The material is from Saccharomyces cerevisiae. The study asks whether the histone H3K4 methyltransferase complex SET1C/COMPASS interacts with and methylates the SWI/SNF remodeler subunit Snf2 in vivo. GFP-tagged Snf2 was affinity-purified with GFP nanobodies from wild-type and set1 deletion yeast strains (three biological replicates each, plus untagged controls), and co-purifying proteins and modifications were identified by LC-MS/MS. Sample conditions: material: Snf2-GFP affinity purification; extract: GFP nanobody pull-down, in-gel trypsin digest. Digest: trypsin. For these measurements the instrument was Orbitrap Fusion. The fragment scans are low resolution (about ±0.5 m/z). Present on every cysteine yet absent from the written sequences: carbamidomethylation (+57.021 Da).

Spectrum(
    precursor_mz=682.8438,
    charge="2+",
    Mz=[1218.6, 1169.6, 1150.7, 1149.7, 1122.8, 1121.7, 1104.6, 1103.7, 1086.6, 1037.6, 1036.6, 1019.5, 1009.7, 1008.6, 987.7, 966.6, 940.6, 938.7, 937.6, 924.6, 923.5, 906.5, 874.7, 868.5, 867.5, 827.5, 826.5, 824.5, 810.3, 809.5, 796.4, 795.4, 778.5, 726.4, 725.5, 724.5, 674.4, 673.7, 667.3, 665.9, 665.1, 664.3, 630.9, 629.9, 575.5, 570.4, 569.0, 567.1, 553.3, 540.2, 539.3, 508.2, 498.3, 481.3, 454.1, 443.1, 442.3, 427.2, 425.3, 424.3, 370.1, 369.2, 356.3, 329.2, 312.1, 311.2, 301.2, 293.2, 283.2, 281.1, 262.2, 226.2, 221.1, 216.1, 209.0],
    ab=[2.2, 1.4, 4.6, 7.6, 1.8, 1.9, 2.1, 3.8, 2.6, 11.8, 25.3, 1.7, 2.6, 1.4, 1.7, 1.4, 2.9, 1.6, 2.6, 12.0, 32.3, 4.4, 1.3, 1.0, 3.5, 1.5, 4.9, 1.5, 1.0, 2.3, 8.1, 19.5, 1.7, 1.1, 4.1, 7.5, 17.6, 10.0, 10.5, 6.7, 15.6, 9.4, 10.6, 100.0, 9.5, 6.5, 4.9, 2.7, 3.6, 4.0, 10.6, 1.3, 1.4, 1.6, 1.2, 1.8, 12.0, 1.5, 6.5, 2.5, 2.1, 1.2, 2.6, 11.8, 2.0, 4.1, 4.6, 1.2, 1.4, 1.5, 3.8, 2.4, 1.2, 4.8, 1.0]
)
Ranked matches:
1) NTLLQQQNYS(fo)K	90%
Mods: formylation on S10 | Intensity explained: 51% | Species: Saccharomyces cerevisiae | Order not fixed by the main ion series: N1-T2
Annotation: y2 (262.2), y4 (539.3), y5 (667.3), y6 (795.4), y7 (923.5), y8 (1036.6), y9 (1149.7), y9(2+) (575.5), b2 (216.1), b3 (329.2), b4 (442.3), b5 (570.4), b7 (826.5), b8 (940.6), b9 (1103.7), b10 (1218.6), y7-17 (906.5), b3-18 (311.2), b4-18 (424.3), b5-17 (553.3), b7-17 (809.5), b9-17 (1086.6), a3 (301.2), precursor-18(2+) (673.7), b4+i (443.1), y4+i (540.2), y6+i (796.4), b7-17+i (810.3), b7+i (827.5), y7+i (924.6), y8+i (1037.6), b9+i (1104.6), y9+i (1150.7)